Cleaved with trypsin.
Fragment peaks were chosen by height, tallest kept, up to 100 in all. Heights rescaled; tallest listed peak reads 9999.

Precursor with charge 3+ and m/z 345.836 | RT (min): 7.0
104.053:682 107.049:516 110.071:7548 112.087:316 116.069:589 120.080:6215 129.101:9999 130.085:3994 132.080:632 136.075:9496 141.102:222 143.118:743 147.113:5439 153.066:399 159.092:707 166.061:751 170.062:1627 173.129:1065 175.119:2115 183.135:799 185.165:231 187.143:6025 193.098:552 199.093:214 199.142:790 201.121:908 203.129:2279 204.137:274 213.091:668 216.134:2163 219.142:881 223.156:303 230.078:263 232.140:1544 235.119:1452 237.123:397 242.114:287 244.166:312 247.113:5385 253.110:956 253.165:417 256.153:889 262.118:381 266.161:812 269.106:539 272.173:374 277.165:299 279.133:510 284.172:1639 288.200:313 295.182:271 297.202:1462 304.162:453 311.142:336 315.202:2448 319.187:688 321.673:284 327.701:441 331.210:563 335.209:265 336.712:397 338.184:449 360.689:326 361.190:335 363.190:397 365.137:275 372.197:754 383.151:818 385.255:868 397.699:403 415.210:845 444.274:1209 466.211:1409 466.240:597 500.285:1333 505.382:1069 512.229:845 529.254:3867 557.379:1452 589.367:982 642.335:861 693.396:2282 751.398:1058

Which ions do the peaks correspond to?
- 104.05: imm(M)
- 110.07: imm(H)
- 129.10: y1-H2O
- 130.09: y1-NH3
- 136.08: imm(Y)
- 147.11: y1
- 266.16: y2-H2O
- 284.17: y2
- 321.67: y5^2
- 363.19: y6-H2O^2
- 372.20: y6^2
- 383.15: int NMH
- 415.21: y3
- 512.23: y4-NH3
- 529.25: y4
- 642.34: y5

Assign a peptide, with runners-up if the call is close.
EYTINMHK
Confidence in the match: near certain

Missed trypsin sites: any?
No, none.